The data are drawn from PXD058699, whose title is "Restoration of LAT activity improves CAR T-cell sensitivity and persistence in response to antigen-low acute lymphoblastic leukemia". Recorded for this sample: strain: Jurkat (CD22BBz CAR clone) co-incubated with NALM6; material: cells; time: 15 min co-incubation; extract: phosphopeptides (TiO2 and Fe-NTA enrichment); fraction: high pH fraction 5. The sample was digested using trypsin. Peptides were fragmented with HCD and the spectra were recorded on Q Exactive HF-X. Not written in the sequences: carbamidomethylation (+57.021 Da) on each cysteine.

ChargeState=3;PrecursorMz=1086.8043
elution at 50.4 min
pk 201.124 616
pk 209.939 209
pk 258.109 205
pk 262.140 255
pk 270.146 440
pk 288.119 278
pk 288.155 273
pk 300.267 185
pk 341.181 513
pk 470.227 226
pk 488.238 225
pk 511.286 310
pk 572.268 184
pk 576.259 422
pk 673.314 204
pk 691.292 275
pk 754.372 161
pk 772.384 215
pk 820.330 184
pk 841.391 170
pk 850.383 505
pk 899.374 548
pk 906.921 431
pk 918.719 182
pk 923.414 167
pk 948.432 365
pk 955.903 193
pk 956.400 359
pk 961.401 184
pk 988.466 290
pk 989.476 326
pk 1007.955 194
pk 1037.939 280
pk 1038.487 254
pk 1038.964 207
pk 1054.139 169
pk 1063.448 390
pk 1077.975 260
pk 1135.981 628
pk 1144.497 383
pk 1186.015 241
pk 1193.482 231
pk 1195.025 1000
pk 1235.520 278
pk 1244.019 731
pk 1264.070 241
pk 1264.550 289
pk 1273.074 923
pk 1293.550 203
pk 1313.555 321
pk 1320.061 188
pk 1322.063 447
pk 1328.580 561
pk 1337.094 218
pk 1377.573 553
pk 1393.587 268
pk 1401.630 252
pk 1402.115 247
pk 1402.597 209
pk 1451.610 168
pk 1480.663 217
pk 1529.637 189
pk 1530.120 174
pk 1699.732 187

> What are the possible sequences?
SLSAEQGVTDGTSDIPERGNT(+79.97)DKEDNAEDK
Chance of being right: 0.99
Other possibilities: none

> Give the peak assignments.
  262.140 y(2)
  576.259 y(5)
  691.292 y(6)
  820.330 y(7)
  948.432 y(8)
  1063.448 y(9)
  899.374 y(15)²⁺
  955.903 y(16)²⁺
  1135.981 y(20)²⁺
  1193.482 y(21)²⁺
  1244.019 y(22)²⁺
  1293.550 y(23)²⁺
  1322.063 y(24)²⁺
  1529.637 y(28)²⁺
  201.124 b(2)
  288.155 b(3)
  488.238 b(5)
  673.314 b(7)
  772.384 b(8)
  988.466 b(10)
  1007.955 b(20)²⁺
  1699.732 y(15)-H3PO4
  850.383 y(15)-H3PO4²⁺
  906.921 y(16)-H3PO4²⁺
  1144.497 y(21)-H3PO4²⁺
  1195.025 y(22)-H3PO4²⁺
  1235.520 y(22)-NH3²⁺
  1273.074 y(24)-H3PO4²⁺
  1313.555 y(24)-NH3²⁺
  1337.094 y(25)-H3PO4²⁺
  1377.573 y(25)-NH3²⁺
  1401.630 y(26)-H3PO4²⁺
  1480.663 y(28)-H3PO4²⁺
  270.146 b(3)-H2O
  341.181 b(4)-H2O
  470.227 b(5)-H2O
  754.372 b(8)-H2O
  1054.139 precursor-H3PO4³⁺
  258.109 EQ internal
  288.119 SAE internal
  956.400 y(16)²⁺ 13C
  989.476 b(10) 13C

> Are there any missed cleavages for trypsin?
The count is 2, after R18 and K23.